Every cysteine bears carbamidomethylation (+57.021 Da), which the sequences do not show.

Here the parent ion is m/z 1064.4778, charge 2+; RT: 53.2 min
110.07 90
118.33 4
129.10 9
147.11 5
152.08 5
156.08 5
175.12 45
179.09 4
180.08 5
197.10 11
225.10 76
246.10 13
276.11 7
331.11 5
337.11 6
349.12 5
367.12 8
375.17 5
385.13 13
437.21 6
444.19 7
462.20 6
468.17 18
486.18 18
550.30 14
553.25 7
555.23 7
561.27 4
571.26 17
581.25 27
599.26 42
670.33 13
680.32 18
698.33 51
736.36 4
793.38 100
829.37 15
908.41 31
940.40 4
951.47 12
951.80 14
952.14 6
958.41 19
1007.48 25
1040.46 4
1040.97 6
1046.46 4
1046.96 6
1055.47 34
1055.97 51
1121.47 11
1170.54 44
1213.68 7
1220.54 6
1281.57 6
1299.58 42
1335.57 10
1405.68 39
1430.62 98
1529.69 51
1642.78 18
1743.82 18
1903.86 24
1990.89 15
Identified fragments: {"y1": 175.12, "y3": 437.21, "y4": 550.30, "y6": 736.36, "y7": 793.38, "y8": 908.41, "y9": 1007.48, "y10": 1170.54, "y11": 1299.58, "y12": 1430.62, "y13": 1529.69, "y14": 1642.78, "y15": 1743.82, "y16": 1903.86, "y17": 1990.89, "b2": 225.10, "b3": 385.13, "b4": 486.18, "b5": 599.26, "b6": 698.33, "b7": 829.37, "b8": 958.41, "b9": 1121.47, "b10": 1220.54, "b11": 1335.57, "y11-H2O": 1281.57, "b3-H2O": 367.12, "b4-H2O": 468.17, "b5-H2O": 581.25, "b6-H2O": 680.32, "b8-H2O": 940.40, "a2": 197.10, "a5": 571.26, "a6": 670.33, "precursor-H2O++": 1055.47, "precursor-NH3++": 1055.97, "int. SCT-H2O": 331.11, "int. SCT": 349.12, "int. CTL": 375.17, "int. SCTL": 462.20, "H immonium": 110.07}
Possible peptides: {"HSCTLVMEYVDGGELFDR": 0.99}
Mods: only the fixed ones
Formula: C91H138N24O31S2
Calculated monoisotopic mass: 2126.9401 Da
Cleavages seen: 15 of 17
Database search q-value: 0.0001
Source protein: Myosin light chain kinase 3 (MYLK3, Q32MK0)
Residues: 583-600
Measured neutral mass: 2126.941 Da
Stretches of unproven order: G13-E14, F16-D17

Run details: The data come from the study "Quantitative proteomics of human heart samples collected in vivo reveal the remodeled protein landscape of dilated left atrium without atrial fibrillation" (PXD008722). The biological source of the sample is Homo sapiens. Conditions of this sample: material: right atrium biopsy; clinical group: mitral valve regurgitation; fraction: 10. Digestion was done with trypsin. Note that the data were acquired on Q Exactive with HCD fragmentation.